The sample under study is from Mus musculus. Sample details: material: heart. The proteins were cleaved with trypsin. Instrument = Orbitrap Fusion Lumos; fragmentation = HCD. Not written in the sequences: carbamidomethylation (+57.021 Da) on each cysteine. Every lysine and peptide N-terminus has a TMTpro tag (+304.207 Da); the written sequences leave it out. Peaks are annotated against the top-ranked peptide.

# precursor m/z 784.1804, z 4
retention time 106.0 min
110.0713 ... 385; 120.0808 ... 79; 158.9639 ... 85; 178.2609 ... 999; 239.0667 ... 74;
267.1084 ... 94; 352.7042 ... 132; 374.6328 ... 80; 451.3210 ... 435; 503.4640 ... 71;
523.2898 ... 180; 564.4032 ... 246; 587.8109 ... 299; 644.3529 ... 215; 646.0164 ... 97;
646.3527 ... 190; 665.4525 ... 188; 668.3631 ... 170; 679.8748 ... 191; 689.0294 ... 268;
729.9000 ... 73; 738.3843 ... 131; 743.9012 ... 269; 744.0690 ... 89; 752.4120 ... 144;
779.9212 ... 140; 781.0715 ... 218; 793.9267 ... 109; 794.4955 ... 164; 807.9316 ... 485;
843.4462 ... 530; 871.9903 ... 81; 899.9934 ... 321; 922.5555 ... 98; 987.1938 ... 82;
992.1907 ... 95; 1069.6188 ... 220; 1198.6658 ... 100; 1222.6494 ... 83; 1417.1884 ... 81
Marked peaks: 110.0713 Imm-H, 120.0808 Imm-F, 267.1084 internal HE, 352.7042 b3(2+), 451.3210 y1, 523.2898 b6(2+), 564.4032 y2, 587.8109 b7(2+), 644.3529 b8(2+), 646.0164 b14(3+), 646.3527 b14(3+) isotope, 665.4525 y3, 668.3631 y8(2+), 679.8748 b9(2+), 689.0294 b15(3+), 743.9012 b10(2+), 779.9212 parent-NH3(4+), 794.4955 y4, 807.9316 b11(2+), 843.4462 b12(2+), 899.9934 b13(2+), 922.5555 y5, 1069.6188 y6, 1198.6658 y7
Peptide call: RQDNVQELAQQAIHEFQETLK
ID confidence: firm, 99%
Modified residues: only the fixed ones; Elemental formula: C124[13C]14H223N35[15N]4O43; Explained intensity: 69%; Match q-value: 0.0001; Protein match: Antiviral innate immune response effector IFIT1 (Ifit1, Q64282); Residues: 303-323; Measured neutral mass: 3132.692 Da